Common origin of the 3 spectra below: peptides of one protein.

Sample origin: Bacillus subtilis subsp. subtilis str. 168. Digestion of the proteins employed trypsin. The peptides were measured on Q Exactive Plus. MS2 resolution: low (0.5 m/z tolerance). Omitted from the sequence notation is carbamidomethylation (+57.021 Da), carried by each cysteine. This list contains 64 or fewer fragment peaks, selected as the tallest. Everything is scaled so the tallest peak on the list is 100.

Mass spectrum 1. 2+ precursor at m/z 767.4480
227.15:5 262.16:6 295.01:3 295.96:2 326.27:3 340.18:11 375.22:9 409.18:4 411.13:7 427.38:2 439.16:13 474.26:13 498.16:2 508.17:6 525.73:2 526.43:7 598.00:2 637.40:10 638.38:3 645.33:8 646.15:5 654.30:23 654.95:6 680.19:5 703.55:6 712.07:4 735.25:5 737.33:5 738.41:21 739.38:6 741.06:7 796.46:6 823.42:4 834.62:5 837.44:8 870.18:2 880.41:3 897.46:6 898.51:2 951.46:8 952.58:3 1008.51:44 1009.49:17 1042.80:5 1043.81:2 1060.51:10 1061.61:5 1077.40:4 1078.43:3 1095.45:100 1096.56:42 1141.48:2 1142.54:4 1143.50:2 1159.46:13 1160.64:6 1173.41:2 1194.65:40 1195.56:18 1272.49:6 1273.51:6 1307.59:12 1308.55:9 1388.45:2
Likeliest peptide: LLLVSGNVTYVIDK - high, 99%
Peak labels: [(262.16, "y2+ +DK"), (375.22, "y3+ +I"), (474.26, "y4+ +V"), (637.40, "y5+ +Y"), (738.41, "y6+ +T"), (837.44, "y7+ +V"), (951.46, "y8+ +N"), (1008.51, "y9+ +G"), (1095.45, "y10+ +S"), (1194.65, "y11+ +V"), (598.00, "y11++"), (1307.59, "y12+ +L"), (654.30, "y12++"), (227.15, "b2+ +LL"), (340.18, "b3+ +L"), (439.16, "b4+ +V"), (526.43, "b5+ +S"), (796.46, "b8+ +GNV"), (897.46, "b9+ +T"), (1060.51, "b10+ +Y"), (1159.46, "b11+ +V"), (1077.40, "y10-H2O+"), (508.17, "b5-H2O+"), (880.41, "b9-NH3+"), (1141.48, "b11-H2O+"), (1142.54, "b11-NH3+"), (638.38, "y5+ isotope"), (739.38, "y6+ isotope"), (898.51, "b9+ isotope"), (952.58, "y8+ isotope"), (1009.49, "y9+ isotope"), (1061.61, "b10+ isotope"), (1096.56, "y10+ isotope"), (1143.50, "b11-NH3+ isotope"), (1160.64, "b11+ isotope"), (1195.56, "y11+ isotope"), (1308.55, "y12+ isotope")]

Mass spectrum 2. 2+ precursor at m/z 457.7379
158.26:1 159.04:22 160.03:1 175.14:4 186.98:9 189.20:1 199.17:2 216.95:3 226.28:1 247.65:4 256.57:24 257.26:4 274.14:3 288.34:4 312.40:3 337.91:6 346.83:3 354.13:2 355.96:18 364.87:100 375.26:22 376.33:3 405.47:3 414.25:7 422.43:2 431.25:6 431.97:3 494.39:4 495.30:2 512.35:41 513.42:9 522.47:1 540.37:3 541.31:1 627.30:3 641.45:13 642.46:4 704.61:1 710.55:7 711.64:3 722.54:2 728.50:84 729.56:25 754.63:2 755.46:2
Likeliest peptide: SVSEHSIR - high, 99%
Peak labels: [(175.14, "y1+ +R"), (288.34, "y2+ +I"), (375.26, "y3+ +S"), (512.35, "y4+ +H"), (256.57, "y4++"), (641.45, "y5+ +E"), (728.50, "y6+ +S"), (364.87, "y6++"), (414.25, "y7++ +V"), (186.98, "b2+ +SV"), (274.14, "b3+ +S"), (540.37, "b5+ +EH"), (627.30, "b6+ +S"), (494.39, "y4-H2O+"), (710.55, "y6-H2O+"), (355.96, "y6-H2O++"), (159.04, "a2+"), (376.33, "y3+ isotope"), (513.42, "y4+ isotope"), (541.31, "b5+ isotope"), (642.46, "y5+ isotope"), (711.64, "y6-H2O+ isotope"), (729.56, "y6+ isotope")]

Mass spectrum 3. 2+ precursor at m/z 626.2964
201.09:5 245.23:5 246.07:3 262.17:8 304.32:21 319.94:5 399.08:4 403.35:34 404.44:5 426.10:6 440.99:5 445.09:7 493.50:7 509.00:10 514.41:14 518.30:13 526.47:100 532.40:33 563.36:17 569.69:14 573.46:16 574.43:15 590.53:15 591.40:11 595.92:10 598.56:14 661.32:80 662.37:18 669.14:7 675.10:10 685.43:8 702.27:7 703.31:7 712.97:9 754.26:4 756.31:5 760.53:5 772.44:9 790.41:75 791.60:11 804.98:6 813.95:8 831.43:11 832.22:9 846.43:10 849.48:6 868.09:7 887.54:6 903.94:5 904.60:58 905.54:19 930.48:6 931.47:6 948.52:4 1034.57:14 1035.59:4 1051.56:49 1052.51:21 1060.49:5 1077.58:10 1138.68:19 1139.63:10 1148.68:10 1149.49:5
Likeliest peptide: LSFNEEEVER - high, 99%
Peak labels: [(304.32, "y2+ +ER"), (403.35, "y3+ +V"), (532.40, "y4+ +E"), (661.32, "y5+ +E"), (790.41, "y6+ +E"), (904.60, "y7+ +N"), (1051.56, "y8+ +F"), (526.47, "y8++"), (1138.68, "y9+ +S"), (201.09, "b2+ +LS"), (591.40, "b5+ +FNE"), (849.48, "b7+ +EE"), (948.52, "b8+ +V"), (1077.58, "b9+ +E"), (514.41, "y4-H2O+"), (772.44, "y6-H2O+"), (887.54, "y7-NH3+"), (1034.57, "y8-NH3+"), (573.46, "b5-H2O+"), (831.43, "b7-H2O+"), (930.48, "b8-H2O+"), (1060.49, "b9-NH3+"), (563.36, "a5+"), (404.44, "y3+ isotope"), (662.37, "y5+ isotope"), (791.60, "y6+ isotope"), (905.54, "y7+ isotope"), (1035.59, "y8-NH3+ isotope"), (1052.51, "y8+ isotope"), (1139.63, "y9+ isotope")]

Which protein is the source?
Uncharacterized HTH-type transcriptional regulator YkoM (ykoM, O34949).

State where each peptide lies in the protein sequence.
LSFNEEEVER (4-13), SVSEHSIR (27-34), LLLVSGNVTYVIDK (67-80).

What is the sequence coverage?
32 of 154 amino acid residues (21%).